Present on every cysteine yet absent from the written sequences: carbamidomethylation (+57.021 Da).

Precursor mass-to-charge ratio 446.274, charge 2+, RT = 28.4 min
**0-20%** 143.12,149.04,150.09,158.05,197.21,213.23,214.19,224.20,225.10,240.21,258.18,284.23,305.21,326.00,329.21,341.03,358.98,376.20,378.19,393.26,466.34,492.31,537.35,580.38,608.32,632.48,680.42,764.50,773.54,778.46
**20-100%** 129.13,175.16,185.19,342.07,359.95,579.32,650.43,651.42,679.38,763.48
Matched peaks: y1 = 175.16; y3 = 393.26; y4 = 492.31; y5 = 579.32; y6 = 650.43; y6 2+ = 326.00; y7 = 763.48; y1-NH3 = 158.05; y2-NH3 = 305.21; y3-NH3 = 376.20; y6-H2O = 632.48; b2-H2O = 224.20; y5 isotope = 580.38; y6 isotope = 651.42; y7 isotope = 764.50
Assignment: KLASVAFR [secure]
Elemental formula: C41H70N12O10; Bond coverage: 6 of 7; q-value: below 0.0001; Protein: Bifunctional purine biosynthesis protein PurH (purH, I7GFE4); Precursor neutral mass: 890.533 Da; Order not shown by the fragments: A6-F7

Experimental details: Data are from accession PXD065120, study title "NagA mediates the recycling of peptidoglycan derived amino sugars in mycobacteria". Species of origin: Mycolicibacterium smegmatis. Sample details: material: whole cells; medium: Middlebrook 7H9; time: mid-exponential phase (OD600 0.8); genotype: wild type. Protease: trypsin. Data were collected on Orbitrap Fusion. Fragment masses are of low resolution, good to about 0.5 m/z.